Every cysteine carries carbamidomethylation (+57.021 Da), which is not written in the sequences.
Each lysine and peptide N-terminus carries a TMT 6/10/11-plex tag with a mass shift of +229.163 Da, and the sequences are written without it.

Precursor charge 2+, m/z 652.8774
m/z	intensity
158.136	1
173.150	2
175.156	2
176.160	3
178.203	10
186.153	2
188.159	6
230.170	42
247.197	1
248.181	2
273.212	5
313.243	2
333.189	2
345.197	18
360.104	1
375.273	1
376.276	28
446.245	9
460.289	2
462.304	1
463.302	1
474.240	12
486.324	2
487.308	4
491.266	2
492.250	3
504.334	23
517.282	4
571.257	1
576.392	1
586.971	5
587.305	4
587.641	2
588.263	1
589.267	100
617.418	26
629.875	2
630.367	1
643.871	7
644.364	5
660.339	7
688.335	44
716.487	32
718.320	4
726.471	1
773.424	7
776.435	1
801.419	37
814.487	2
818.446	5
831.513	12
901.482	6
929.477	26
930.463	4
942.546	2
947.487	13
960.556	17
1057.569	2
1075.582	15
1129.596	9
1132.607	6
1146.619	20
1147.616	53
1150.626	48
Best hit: DEDVLQK, probability 0.99
Molecular formula: C51[13C]8H99N11[15N]2O19
Error: +1.0 ppm
Intensity explained: 65%
Bonds covered: 6 of 6
Source protein: Very-long-chain enoyl-CoA reductase (Tecr, Q9CY27)
Position in protein: 61-67
Taxon: Mus musculus
Measured neutral mass: 1303.740 Da
Residues the ladder does not order: none
Marked peaks: tag ion 230.170; b1 345.197; y1 376.276; a2 446.245; b2 474.240; y2-H2O 486.324; y2-NH3 487.308; y2 504.334; b3-H2O 571.257; b3 589.267; y3 617.418; p-H2O²⁺ 643.871; p-NH3²⁺ 644.364; a4 660.339; b4 688.335; y4 716.487; a5 773.424; b5 801.419; y5-NH3 814.487; y5 831.513; a6 901.482; b6 929.477; y6-H2O 942.546; y6 960.556

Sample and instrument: In terms of species, the sample is from Mus musculus. Sample conditions: run type: fraction series; material: liver; genotype: Hlcs floxed; time: 24 h fasted; tmt mix: eGFP-injected control and iCre-injected Hlcs liver knockout; fraction: 21. Digestion enzyme: trypsin. Fragmentation: HCD; instrument: Orbitrap Fusion Lumos.